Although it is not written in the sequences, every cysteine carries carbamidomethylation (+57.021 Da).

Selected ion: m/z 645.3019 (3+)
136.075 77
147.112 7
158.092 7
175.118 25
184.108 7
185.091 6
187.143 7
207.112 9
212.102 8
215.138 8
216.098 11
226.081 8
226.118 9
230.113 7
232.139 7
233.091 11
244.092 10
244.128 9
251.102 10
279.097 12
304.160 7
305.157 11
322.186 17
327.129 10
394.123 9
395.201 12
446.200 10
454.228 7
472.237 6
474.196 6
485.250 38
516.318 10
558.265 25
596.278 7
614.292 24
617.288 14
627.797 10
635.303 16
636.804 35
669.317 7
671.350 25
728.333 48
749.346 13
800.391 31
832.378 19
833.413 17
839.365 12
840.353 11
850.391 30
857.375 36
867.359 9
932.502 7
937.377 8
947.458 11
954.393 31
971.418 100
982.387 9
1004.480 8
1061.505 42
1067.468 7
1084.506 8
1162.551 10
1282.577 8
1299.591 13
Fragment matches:
175.118,y1+
322.186,y2+
485.250,y3+
614.292,y4+
728.333,y5+
857.375,y6+
971.418,y7+
1084.506,y8+
1299.591,y10+
279.097,b2+
394.123,b3+
635.303,b5+
749.346,b6+
850.391,b7+
158.092,y1-NH3+
305.157,y2-NH3+
596.278,y4-H2O+
839.365,y6-H2O+
840.353,y6-NH3+
954.393,y7-NH3+
1067.468,y8-NH3+
1282.577,y10-NH3+
617.288,b5-H2O+
832.378,b7-H2O+
251.102,a2+
187.143,TL-CO internal
215.138,TL internal
216.098,NT internal
226.081,NE-H2O internal
244.092,NE internal
244.128,DK internal
472.237,DDKI internal
136.075,immonium Y
Peptide call: YDDKINTLNENEYFR 99%
Mods: none | Elemental formula: C85H124N22O30 | Calculated monoisotopic mass: 1932.8854 Da | Precursor error: -0.8 ppm | Cleavages seen: 12 of 14 | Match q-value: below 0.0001 | Protein: E3 ubiquitin-protein ligase CBL (MEDL_9539, A0A8S3QIL2) | Protein positions: 80-94 | Organism: Mytilus edulis

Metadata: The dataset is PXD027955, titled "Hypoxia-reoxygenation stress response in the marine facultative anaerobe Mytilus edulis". Derived from Mytilus edulis. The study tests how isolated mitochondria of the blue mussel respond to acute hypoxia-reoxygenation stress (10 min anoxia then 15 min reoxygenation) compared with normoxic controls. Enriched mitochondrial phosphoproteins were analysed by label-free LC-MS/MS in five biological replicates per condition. Experimental condition: material: digestive gland mitochondria; extract: phosphoprotein enrichment; treatment: normoxic control. The protein sample was treated with trypsin for digestion. Instrument for these spectra: Q Exactive.